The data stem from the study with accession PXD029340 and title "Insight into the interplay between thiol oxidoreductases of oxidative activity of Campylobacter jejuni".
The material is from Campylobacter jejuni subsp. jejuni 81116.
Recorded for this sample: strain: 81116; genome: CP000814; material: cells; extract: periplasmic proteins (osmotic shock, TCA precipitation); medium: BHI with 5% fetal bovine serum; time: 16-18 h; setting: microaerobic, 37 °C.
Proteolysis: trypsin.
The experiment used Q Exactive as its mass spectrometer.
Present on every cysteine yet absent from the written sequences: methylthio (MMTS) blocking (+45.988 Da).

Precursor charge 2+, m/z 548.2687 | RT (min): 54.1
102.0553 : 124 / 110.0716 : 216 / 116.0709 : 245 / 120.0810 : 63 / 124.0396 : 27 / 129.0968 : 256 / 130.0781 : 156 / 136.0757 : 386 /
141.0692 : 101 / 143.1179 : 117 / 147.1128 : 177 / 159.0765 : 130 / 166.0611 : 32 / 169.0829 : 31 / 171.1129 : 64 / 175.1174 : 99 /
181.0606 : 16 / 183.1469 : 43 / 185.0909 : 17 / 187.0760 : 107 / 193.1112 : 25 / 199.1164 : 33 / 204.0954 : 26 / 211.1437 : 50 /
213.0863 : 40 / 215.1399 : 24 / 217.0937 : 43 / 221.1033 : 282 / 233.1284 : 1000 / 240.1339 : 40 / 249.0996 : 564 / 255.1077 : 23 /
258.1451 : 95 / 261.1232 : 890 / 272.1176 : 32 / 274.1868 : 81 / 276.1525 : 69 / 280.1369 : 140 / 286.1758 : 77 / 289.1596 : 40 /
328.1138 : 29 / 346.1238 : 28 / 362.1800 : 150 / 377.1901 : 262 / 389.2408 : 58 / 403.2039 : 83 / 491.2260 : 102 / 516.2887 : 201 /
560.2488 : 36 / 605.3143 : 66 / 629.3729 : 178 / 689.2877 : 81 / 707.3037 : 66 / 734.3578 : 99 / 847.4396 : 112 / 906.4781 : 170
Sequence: [-17.0265]-QHLESELEK, 99%
Mods: cyclisation to pyroglutamate on the N-terminus | Molecular formula: C47H74N12O18 | Error: -1.4 ppm | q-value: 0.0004 | Precursor neutral mass: 1094.523 Da | Residues the ladder does not order: Q1-H2, S5-E6
Interpreted peaks:
y1 147.1128
y2 276.1525
y3 389.2408
y5 605.3143
y6 734.3578
y7 847.4396
b2 249.0996
b3 362.1800
b4 491.2260
b6 707.3037
y2-H2O 258.1451
b5-H2O 560.2488
b6-H2O 689.2877
a2 221.1033
internal ESE-H2O 328.1138
internal ESE 346.1238
imm E 102.0553
imm H 110.0716